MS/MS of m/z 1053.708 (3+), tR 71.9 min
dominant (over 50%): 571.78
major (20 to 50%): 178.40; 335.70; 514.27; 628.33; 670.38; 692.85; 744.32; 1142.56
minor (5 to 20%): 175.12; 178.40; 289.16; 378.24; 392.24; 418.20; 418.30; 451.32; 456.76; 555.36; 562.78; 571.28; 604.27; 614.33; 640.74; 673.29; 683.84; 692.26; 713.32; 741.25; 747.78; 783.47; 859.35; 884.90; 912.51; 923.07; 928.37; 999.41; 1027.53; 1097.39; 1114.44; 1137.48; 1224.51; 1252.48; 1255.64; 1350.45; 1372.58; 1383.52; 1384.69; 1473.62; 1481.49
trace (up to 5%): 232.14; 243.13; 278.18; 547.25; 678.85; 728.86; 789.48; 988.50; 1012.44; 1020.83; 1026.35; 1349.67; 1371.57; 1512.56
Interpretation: [+304.2071]-IHDLEDDLEMS[+79.9663]S[+79.9663]DAS[+79.9663]DAS[+79.9663]GEEGGR (95%)
Molecular formula: C107[13C]7H184N30[15N]2O62P4S | Theoretical neutral mass: 3158.1076 Da | Matched intensity: 65% | Backbone bonds with an ion: 15 of 23 | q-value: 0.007 | Protein's organism: Homo sapiens | Stretches of unproven order: M10-S18
Marked peaks:
175.12 → y1
232.14 → y2
243.13 → LE internal
278.18 → b2++
289.16 → y3
335.70 → b3++
392.24 → b4++
418.20 → y4
418.30 → b1
456.76 → b5++
514.27 → b6++
547.25 → y5
555.36 → b2
562.78 → b7-H2O++
571.78 → b7++
604.27 → y6
628.33 → b8++
670.38 → b3
673.29 → y7-H3PO4
683.84 → b9-H2O++
692.85 → b9++
744.32 → y8-H3PO4
783.47 → b4
859.35 → y9-H3PO4
912.51 → b5
1026.35 → y10-H3PO4
1027.53 → b6
1097.39 → y11-H3PO4
1142.56 → b7
1255.64 → b8
1384.69 → b9

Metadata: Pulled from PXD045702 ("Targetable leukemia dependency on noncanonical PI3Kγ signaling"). The sample comes from Homo sapiens. Digestion: trypsin. How were the spectra acquired? On Orbitrap Fusion Lumos, using HCD.